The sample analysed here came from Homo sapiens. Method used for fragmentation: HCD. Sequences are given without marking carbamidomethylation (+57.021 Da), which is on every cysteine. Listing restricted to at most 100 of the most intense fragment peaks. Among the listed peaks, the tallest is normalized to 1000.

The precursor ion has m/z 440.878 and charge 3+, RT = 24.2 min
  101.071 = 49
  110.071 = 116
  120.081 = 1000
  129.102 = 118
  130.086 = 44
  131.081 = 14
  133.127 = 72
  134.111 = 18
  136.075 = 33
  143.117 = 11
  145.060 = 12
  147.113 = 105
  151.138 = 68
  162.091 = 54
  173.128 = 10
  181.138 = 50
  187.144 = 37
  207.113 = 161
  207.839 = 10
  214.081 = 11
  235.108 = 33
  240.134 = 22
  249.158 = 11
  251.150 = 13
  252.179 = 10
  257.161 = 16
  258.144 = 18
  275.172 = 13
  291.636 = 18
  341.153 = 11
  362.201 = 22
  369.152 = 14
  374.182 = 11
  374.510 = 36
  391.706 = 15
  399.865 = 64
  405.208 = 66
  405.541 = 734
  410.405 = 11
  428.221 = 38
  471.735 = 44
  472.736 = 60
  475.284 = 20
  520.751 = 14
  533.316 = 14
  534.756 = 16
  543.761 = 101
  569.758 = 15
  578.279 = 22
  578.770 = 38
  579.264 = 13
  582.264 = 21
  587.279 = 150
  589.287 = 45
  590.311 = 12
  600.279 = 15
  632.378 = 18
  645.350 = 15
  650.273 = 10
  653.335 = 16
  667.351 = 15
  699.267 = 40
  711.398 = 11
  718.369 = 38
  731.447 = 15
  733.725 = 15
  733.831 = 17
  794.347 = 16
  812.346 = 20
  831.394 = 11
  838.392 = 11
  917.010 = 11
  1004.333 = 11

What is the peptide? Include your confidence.
- FSGSSHQDLSQK: very strong, 99%

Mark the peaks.
mz,ion
101.071,imm Q
110.071,imm H
120.081,imm F
129.102,y1-H2O
130.086,y1-NH3
145.060,SG internal
147.113,y1
207.113,a2
235.108,b2
257.161,y2-H2O
258.144,y2-NH3
275.172,y2
362.201,y3
369.152,GSSH internal
428.221,y7²⁺
471.735,y8²⁺
475.284,y4
534.756,y10-H2O²⁺
543.761,y10²⁺
578.279,y11-H2O²⁺
578.770,y11-NH3²⁺
587.279,y11²⁺
590.311,y5
718.369,y6
838.392,y7-NH3

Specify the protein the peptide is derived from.
Ribose-phosphate pyrophosphokinase 1 (PRPS1, P60891), residues 7 to 18 (not unique: other genes encoding it, 1).

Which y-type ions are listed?
y1, y2, y3, y4, y5, y6, y7, y8, y10 and y11.

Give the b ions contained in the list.
b2.